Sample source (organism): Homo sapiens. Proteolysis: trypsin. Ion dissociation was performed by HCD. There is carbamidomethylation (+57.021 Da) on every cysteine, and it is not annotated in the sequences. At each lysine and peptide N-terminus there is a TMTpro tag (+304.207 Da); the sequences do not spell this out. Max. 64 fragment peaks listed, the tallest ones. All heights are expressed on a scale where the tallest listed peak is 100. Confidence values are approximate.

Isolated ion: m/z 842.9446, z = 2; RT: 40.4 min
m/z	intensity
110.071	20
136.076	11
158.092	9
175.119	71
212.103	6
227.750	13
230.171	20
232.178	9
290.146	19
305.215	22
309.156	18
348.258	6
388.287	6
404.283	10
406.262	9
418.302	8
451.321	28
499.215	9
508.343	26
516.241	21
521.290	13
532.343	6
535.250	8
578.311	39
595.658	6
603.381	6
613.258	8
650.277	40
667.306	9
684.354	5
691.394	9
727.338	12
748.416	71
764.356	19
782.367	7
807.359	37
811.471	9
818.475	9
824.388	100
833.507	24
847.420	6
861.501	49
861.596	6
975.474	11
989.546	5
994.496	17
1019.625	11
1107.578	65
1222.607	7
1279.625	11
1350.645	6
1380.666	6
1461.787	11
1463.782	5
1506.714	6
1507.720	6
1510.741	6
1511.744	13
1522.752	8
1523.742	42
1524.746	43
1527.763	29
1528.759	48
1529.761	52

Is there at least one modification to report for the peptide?
No, none.

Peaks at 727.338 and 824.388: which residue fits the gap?
A gap of 97.050 fits proline (P), residue mass 97.053.

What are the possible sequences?
TGDLGIPPNPEDR
Confidence: 99%

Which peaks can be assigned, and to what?
ion	m/z
y(1)-17	158.09
y(1)	175.12
internal PN	212.10
y(2)	290.15
cleaved tag	305.22
internal PPN	309.16
b(1)	406.26
y(4)-17	499.22
y(4)	516.24
internal PPNPE	535.25
b(3)	578.31
y(5)-17	613.26
internal PPNPED	650.28
b(4)	691.39
y(6)	727.34
b(5)	748.42
y(7)-17	807.36
y(7)	824.39
a(6)	833.51
b(6)	861.50
y(9)	994.50
y(10)	1107.58
y(11)	1222.61
y(12)	1279.63

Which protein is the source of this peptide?
Splicing factor 1 (SF1, Q15637), residues 67 to 79.